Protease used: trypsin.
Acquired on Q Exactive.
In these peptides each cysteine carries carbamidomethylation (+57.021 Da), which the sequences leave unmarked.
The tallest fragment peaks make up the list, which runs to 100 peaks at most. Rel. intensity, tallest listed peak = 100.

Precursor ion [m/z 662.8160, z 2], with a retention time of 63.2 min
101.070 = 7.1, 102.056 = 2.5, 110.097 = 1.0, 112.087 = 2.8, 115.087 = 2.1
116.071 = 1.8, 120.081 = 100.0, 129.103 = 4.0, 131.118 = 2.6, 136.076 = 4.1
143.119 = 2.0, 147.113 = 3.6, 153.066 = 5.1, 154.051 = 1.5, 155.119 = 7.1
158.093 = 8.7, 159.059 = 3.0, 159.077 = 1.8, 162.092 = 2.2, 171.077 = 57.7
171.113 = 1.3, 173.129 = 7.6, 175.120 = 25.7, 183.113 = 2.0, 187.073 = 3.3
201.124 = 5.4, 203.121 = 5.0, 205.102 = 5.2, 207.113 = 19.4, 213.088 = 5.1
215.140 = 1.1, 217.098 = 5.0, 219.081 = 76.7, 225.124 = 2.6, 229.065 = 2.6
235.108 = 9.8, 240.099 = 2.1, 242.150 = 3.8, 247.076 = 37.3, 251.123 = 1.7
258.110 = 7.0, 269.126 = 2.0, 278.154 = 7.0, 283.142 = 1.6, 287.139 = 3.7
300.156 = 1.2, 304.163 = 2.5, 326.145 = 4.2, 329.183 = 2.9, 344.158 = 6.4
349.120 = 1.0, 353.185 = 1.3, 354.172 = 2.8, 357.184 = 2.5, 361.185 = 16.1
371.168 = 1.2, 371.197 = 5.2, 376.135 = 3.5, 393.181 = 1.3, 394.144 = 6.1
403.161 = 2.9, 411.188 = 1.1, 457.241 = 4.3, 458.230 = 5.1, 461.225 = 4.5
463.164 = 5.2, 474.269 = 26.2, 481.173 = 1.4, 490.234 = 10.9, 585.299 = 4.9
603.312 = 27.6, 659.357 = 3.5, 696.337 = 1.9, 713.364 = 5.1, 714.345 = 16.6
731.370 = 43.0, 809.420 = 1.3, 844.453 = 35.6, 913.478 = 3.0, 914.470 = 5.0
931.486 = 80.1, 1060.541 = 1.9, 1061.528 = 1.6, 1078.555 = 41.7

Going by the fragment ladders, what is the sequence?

In neutral form, the 2+ precursor at m/z 662.8160 has a mass of 1323.617 Da.

The y series goes from the C-terminus, and its starting value is water plus a proton (19.018):
y1 175.120: +156.102 = R
y2 304.163: +129.043 = E
y3 361.185: +57.022 = G
y4 474.269: +113.084 = L/I
y5 603.312: +129.043 = E
y6 731.370: +128.058 = Q
y7 844.453: +113.083 = L/I
y8 931.486: +87.033 = S
y9 1078.555: +147.069 = F
The whole peptide (MH+) lies 246.07 above the last y ion, matching perhaps D + M (order unknown)

We read the b series from the N-terminus, starting from a proton (1.007):
b2 247.076: +246.069 = perhaps D + M (order unknown)
b3 394.144: +147.068 = F
b4 481.173: +87.029 = S

The steps fix [gap 246.069]FSLQELGER, where a mass stands for residues that they leave open. L stands for leucine or isoleucine, which have the same mass.

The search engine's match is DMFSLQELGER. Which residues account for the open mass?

246.069 Da is DM, whose residues add up to 246.067.
Its calculated mass is 1323.613 Da, and the precursor gives 1323.617.

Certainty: 0.99
Peak assignments: imm. F = 120.081, y8 = 931.486, a2 = 219.081, y6 = 731.370, y9 = 1078.555, b2 = 247.076, y7 = 844.453, y5 = 603.312, y4 = 474.269, y1 = 175.120, int. FS-CO = 207.113, y6-NH3 = 714.345, y3 = 361.185, int. FS = 235.108, y1-NH3 = 158.093, int. SL-CO = 173.129, imm. Q = 101.070, int. QE = 258.110, y3-NH3 = 344.158, b3 = 394.144, int. SL = 201.124, b4-H2O = 463.164, int. LQE = 371.197, y6-H2O = 713.364, y8-NH3 = 914.470, int. FS-H2O = 217.098, y5-H2O = 585.299, y4-NH3 = 457.241, int. LQ = 242.150, y2-NH3 = 287.139, b3-H2O = 376.135, int. GE = 187.073, y8-H2O = 913.478, int. SLQ = 329.183, imm. R-NH3 = 112.087, b2-H2O = 229.065, y2 = 304.163, imm. E = 102.056, y6-H2O^2 = 357.184, int. QE-H2O = 240.099, int. SL-H2O = 183.113, int. LG-CO = 143.119, y9-H2O = 1060.541, int. GE-CO = 159.077, y9-NH3 = 1061.528, b4 = 481.173, int. LG = 171.113, int. LQE-H2O = 353.185, int. ELG = 300.156